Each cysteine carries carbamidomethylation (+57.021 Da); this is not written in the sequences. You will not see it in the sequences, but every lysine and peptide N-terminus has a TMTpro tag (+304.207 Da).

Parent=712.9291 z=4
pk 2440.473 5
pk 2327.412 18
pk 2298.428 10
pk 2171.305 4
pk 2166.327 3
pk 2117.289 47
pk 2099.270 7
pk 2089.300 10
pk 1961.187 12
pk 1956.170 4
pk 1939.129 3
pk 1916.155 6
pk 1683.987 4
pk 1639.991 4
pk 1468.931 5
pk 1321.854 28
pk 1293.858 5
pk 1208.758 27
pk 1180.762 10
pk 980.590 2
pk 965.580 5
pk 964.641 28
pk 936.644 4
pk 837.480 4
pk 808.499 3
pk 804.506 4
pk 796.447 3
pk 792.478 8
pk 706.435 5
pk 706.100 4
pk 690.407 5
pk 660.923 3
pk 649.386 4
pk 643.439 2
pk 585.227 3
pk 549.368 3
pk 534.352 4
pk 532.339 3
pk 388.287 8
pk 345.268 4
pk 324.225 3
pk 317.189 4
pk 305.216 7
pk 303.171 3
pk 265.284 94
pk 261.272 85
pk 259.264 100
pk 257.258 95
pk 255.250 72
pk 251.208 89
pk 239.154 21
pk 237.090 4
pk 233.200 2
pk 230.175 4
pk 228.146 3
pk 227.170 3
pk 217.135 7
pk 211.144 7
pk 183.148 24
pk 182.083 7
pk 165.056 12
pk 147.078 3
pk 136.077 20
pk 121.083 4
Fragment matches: 182.08 y1; 532.34 b2; 964.64 b3; 1208.76 b5; 1321.85 b6; 1468.93 b7; 792.48 b8++; 2117.29 b10; 706.44 b10+++; 2327.41 b12; 2440.47 b13; 2099.27 b10-H2O; 936.64 a3; 1180.76 a5; 1293.86 a6; 2089.30 a10; 324.23 internal PLI; 649.39 internal DTK; 796.45 internal FDTK; 136.08 imm Y; 305.22 intact tag
Match: LNKPFLFDTKPLIVQY, firm, 99%
Modifications: only the fixed ones; Formula: C119[13C]21H221N23[15N]6O32; Precursor mass error: -7.4 ppm; Bond coverage: 10 of 15; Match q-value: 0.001; Termini: one end was not made by the enzyme

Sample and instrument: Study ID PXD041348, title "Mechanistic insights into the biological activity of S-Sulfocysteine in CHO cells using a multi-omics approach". Organism: Cricetulus griseus. Sample conditions: run type: fraction series; strain: CHO-K1 GS; material: cells; extract: tryptic peptides, high pH reversed-phase fraction; fraction: fraction 4. The digestion used trypsin. Acquisition instrument: timsTOF Pro.